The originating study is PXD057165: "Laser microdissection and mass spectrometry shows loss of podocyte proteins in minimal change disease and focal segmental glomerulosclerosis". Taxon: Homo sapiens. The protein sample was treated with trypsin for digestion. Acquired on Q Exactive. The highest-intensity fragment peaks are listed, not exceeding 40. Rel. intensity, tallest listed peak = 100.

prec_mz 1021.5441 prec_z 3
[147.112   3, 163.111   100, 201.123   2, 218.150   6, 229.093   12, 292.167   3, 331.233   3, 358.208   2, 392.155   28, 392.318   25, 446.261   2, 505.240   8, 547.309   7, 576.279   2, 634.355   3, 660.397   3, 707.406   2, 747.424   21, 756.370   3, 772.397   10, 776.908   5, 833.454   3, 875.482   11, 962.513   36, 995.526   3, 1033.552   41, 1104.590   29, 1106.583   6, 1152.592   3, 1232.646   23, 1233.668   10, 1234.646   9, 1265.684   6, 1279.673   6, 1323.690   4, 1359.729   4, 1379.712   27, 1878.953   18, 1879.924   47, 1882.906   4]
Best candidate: NNYIATIYKAIGTFLFGAAASQSLTDIAK
Confidence in the match: 99%
Modified residues: none; Molecular formula: C141H220N34O42; Calculated monoisotopic mass: 3061.6124 Da; Error: -0.6 ppm; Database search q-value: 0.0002; Organism: Homo sapiens
Peak assignments:
- y1, 147.112
- y2-NH3, 201.123
- y2, 218.150
- b2, 229.093
- int(YK), 292.167
- y3, 331.233
- b3, 392.155
- y4, 446.261
- b4, 505.240
- y5, 547.309
- b5, 576.279
- y6, 660.397
- y7, 747.424
- b7-H2O, 772.397
- b14-H2O++, 776.908
- b15-H2O++, 833.454
- y8, 875.482
- y9, 962.513
- y10, 1033.552
- y11, 1104.590
- b10, 1152.592
- y13, 1232.646
- b11, 1265.684
- y14, 1379.712